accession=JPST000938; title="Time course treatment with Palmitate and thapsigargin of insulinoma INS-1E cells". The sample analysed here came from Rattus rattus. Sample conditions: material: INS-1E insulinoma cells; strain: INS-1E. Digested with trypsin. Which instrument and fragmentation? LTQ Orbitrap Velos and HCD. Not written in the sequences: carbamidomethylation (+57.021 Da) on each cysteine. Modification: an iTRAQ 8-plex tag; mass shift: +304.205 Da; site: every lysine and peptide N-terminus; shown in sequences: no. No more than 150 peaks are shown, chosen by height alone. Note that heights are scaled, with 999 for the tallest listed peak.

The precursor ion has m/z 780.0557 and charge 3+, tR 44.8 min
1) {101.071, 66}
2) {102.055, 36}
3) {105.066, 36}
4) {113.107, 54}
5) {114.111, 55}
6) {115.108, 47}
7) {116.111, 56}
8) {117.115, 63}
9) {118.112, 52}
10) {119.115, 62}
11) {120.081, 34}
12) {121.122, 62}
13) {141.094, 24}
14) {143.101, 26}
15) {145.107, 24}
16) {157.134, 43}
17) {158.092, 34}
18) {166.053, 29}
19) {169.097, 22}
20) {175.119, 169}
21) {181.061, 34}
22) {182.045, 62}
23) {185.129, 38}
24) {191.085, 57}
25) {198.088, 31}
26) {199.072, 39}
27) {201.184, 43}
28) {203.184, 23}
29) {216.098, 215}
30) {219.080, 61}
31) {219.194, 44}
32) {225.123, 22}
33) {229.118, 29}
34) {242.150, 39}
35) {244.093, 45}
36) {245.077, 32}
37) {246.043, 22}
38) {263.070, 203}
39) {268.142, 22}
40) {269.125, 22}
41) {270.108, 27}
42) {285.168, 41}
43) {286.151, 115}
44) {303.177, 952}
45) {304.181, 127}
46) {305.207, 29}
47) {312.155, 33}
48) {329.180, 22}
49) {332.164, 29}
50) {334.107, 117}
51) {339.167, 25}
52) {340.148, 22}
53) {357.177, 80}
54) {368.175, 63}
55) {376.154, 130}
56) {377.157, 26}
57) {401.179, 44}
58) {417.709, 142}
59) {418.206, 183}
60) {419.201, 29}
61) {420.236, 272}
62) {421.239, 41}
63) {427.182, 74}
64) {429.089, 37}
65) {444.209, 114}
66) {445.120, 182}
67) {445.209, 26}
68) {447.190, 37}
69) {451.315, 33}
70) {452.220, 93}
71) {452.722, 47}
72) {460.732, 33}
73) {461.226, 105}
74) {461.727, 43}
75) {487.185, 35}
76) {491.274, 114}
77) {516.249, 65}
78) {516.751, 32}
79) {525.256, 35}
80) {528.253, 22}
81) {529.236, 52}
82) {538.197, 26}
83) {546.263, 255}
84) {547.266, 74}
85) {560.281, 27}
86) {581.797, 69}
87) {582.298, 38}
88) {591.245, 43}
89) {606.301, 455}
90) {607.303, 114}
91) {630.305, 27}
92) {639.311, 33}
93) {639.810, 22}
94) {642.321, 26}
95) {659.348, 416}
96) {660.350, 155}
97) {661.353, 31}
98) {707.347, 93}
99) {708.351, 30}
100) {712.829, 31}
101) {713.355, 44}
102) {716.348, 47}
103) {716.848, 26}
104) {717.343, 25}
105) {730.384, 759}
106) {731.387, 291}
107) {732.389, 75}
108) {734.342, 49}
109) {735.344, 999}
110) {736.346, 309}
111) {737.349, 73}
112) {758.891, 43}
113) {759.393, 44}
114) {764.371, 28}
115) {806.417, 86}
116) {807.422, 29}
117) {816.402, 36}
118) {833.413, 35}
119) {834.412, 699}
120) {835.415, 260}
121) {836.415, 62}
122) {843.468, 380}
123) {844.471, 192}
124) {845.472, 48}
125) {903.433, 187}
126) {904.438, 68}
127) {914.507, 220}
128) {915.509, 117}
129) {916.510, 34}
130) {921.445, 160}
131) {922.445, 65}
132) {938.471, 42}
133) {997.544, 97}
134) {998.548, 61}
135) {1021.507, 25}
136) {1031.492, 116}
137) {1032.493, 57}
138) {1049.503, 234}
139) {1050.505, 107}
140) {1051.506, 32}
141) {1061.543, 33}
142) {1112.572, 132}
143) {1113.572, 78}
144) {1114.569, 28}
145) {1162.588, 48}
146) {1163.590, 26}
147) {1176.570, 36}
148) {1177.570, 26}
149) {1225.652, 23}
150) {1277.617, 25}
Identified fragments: [(175.119, "y1 +R"), (303.177, "y2 +Q"), (418.206, "y3 +D"), (546.263, "y4 +Q"), (659.348, "y5 +L"), (730.384, "y6 +A"), (843.468, "y7 +L"), (914.507, "y8 +A"), (1061.543, "y9 +M[Oxidation]"), (1176.570, "y10 +D"), (420.236, "b1 +D"), (491.274, "b2 +A"), (606.301, "b3 +D"), (735.344, "b4 +E"), (834.412, "b5 +V"), (921.445, "b6 +S"), (1049.503, "b7 +Q"), (1162.588, "b8 +L"), (1277.617, "b9 +D"), (158.092, "y1-NH3"), (285.168, "y2-H2O"), (286.151, "y2-NH3"), (401.179, "y3-NH3"), (528.253, "y4-H2O"), (529.236, "y4-NH3"), (642.321, "y5-NH3"), (713.355, "y6-NH3"), (997.544, "y9-CH4SO"), (1112.572, "y10-CH4SO"), (1225.652, "y11-CH4SO"), (816.402, "b5-H2O"), (903.433, "b6-H2O"), (1031.492, "b7-H2O"), (707.347, "a4"), (806.417, "a5"), (1021.507, "a7"), (157.134, "AL-CO internal"), (185.129, "AL internal"), (191.085, "M[Oxidation]A-CO internal"), (198.088, "SQ-H2O internal"), (216.098, "SQ internal"), (219.080, "M[Oxidation]A internal"), (229.118, "EV internal"), (242.150, "QL internal"), (244.093, "QD internal"), (245.077, "DE internal"), (263.070, "DM[Oxidation] internal"), (329.180, "SQL internal"), (332.164, "M[Oxidation]AL internal"), (334.107, "DM[Oxidation]A internal"), (357.177, "QLD internal"), (376.154, "LDM[Oxidation] internal"), (444.209, "EVSQ internal"), (447.190, "LDM[Oxidation]A internal"), (101.071, "immonium Q"), (102.055, "immonium E"), (113.107, "reporter"), (114.111, "reporter"), (115.108, "reporter"), (116.111, "reporter"), (117.115, "reporter"), (118.112, "reporter"), (119.115, "reporter"), (121.122, "reporter"), (304.181, "y2 M+1"), (377.157, "LDM[Oxidation] internal M+1"), (421.239, "b1 M+1"), (445.209, "EVSQ internal M+1"), (547.266, "y4 M+1"), (607.303, "b3 M+1"), (660.350, "y5 M+1"), (661.353, "y5 M+2"), (708.351, "a4 M+1"), (731.387, "y6 M+1"), (732.389, "y6 M+2"), (736.346, "b4 M+1"), (737.349, "b4 M+2"), (807.422, "a5 M+1"), (835.415, "b5 M+1"), (836.415, "b5 M+2"), (844.471, "y7 M+1"), (845.472, "y7 M+2"), (904.438, "b6-H2O M+1"), (915.509, "y8 M+1"), (916.510, "y8 M+2"), (922.445, "b6 M+1"), (998.548, "y9-CH4SO M+1"), (1032.493, "b7-H2O M+1"), (1050.505, "b7 M+1"), (1051.506, "b7 M+2"), (1113.572, "y10-CH4SO M+1"), (1114.569, "y10-CH4SO M+2"), (1163.590, "b8 M+1"), (1177.570, "y10 M+1")]
Top hit: DADEVSQLDM[Oxidation]ALALQDQR (prob. 0.99)
Calculated monoisotopic mass: 2337.1425 Da
Share of listed intensity explained: 84%
Protein match: F-box only protein 30 (Fbxo30, Q5XI67)
Precursor neutral mass: 2337.145 Da